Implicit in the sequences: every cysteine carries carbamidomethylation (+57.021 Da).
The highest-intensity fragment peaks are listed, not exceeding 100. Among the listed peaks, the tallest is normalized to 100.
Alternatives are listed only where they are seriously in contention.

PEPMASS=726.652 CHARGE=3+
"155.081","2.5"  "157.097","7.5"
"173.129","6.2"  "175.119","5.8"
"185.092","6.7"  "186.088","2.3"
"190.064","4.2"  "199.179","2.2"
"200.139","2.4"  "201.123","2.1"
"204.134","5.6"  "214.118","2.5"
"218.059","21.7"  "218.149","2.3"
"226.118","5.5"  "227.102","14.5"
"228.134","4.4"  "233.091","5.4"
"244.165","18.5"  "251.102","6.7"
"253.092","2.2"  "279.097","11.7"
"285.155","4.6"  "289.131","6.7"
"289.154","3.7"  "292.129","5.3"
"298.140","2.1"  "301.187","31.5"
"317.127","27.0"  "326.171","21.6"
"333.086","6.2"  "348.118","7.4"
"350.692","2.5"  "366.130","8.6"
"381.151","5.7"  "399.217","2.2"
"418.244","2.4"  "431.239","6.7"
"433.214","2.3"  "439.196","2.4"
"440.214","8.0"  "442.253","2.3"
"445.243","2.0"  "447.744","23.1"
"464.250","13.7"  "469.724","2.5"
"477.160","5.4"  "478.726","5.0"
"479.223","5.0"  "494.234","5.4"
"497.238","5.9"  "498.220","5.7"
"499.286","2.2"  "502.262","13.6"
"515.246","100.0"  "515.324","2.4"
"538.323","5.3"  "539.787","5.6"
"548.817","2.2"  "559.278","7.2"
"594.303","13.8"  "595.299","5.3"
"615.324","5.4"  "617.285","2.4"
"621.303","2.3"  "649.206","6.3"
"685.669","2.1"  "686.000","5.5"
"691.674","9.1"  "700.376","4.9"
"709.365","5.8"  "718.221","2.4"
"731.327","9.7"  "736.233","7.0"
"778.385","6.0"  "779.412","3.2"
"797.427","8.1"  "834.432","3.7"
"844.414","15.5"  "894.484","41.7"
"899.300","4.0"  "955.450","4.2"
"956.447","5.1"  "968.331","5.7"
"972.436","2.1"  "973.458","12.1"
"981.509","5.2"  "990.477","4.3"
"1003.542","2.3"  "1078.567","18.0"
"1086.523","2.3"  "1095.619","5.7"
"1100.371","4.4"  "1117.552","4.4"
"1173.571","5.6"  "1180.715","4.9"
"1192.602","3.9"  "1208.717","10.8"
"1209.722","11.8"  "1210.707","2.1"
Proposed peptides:
- CGVCGDSYSNPSPPHVYPGK (confident, 99%)
Modifications: only the fixed ones
Monoisotopic mass: 2176.9306 Da
Share of listed intensity explained: 39%
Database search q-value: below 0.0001
From protein: Chitin-binding type-4 domain-containing protein (NEMVEDRAFT_v1g216683, A7SSA4)
Protein positions: 66-85
Taxon: Nematostella vectensis
Measured neutral mass: 2176.934 Da
Peaks accounted for: {"190.064": "a(2)+", "204.134": "y(2)+", "218.059": "b(2)+", "289.131": "a(3)+", "301.187": "y(3)+", "317.127": "b(3)+", "333.086": "int CGD", "348.118": "int DSY-H2O", "350.692": "y(6)++", "366.130": "int DSY", "399.217": "y(7)++", "431.239": "int PPHV", "447.744": "y(8)++", "464.250": "y(4)+", "477.160": "b(4)+", "539.787": "y(10)++", "594.303": "int PPHVY", "615.324": "int PSPPHV", "649.206": "b(6)+", "700.376": "y(6)+", "718.221": "b(7)-H2O+", "736.233": "b(7)+", "797.427": "y(7)+", "894.484": "y(8)+", "899.300": "b(8)+", "968.331": "b(9)-H2O+", "972.436": "y(18)-NH3++", "981.509": "y(9)+", "1078.567": "y(10)+", "1100.371": "b(10)+", "1192.602": "y(11)+"}

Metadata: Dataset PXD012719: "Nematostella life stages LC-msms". Source organism: Nematostella vectensis. Digestion protease: trypsin. Fragmentation by HCD; spectra measured on Q Exactive.